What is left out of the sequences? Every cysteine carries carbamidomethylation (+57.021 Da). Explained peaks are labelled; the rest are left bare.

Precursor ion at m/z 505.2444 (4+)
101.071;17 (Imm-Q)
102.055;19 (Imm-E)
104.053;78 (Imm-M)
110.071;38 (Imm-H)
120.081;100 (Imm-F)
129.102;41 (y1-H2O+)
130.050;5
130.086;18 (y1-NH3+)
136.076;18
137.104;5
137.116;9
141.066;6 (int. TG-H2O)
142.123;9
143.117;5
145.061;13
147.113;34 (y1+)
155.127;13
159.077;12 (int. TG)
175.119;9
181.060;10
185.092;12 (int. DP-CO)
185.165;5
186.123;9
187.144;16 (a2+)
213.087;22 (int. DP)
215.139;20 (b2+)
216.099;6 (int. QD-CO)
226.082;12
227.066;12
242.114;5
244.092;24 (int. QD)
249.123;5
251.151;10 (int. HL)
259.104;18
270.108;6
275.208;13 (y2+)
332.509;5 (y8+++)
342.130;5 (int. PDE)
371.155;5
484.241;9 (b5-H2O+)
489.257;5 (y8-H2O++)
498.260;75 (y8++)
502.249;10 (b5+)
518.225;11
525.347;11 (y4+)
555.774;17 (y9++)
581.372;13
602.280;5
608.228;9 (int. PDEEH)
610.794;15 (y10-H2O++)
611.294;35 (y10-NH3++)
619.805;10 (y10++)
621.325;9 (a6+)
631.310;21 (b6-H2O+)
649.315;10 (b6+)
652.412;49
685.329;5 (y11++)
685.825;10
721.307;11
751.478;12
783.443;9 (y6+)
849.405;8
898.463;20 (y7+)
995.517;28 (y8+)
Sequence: LTGTEFMQDPDEEHLKK
Assignment confidence: 99%
PTMs: none
Molecular formula: C87H136N22O31S
Backbone bonds with an ion: 11 of 16
Neutral mass: 2016.948 Da

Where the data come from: Organism: Homo sapiens. Ion dissociation was performed by HCD.